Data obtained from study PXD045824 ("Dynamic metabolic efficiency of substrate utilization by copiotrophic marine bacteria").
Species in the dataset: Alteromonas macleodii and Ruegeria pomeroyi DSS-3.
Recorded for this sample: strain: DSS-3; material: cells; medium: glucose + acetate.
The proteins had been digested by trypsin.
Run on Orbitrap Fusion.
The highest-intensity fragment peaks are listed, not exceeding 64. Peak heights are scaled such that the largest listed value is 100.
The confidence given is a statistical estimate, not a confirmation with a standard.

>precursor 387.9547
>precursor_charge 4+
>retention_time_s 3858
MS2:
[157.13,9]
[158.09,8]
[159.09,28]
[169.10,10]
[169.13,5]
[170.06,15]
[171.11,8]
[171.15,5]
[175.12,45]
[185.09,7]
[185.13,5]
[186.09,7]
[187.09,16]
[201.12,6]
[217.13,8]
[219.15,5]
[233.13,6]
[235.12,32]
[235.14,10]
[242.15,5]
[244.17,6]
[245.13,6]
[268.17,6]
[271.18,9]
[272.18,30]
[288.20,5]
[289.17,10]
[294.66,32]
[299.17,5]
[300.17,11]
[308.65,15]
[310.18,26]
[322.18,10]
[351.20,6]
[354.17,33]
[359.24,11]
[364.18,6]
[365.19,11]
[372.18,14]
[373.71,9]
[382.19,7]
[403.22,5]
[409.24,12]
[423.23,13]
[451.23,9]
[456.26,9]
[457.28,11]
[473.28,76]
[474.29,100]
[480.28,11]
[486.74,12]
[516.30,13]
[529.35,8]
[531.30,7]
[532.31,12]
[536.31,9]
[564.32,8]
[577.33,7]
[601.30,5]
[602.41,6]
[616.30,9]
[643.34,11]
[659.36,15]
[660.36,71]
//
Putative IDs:
- HPHPFLQDPAVYK 99%
PTMs: none
Formula: C74H105N19O18
Monoisotopic mass: 1547.7885 Da
Precursor error: +0.8 ppm
Bonds covered: 8 of 12
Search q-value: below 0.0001
Protein: Peptide/opine/nickel uptake family ABC transporter, periplasmic substrate-binding protein (SPO2814, Q5LPN4)
Protein positions: 315-327
Order not fixed by the main ion series: H1-P2, P4-F5, Q7-D8, Y12-K13
Peak identities: b2 at 235.12 | internal PAV at 268.17 | y5^2+ at 289.17 | b5^2+ at 308.65 | y2 at 310.18 | b3-18 at 354.17 | b6^2+ at 365.19 | b3 at 372.18 | internal HPF at 382.19 | y3 at 409.24 | y4 at 480.28 | b8^2+ at 486.74 | y5 at 577.33 | internal PFLQD at 601.30 | b5 at 616.30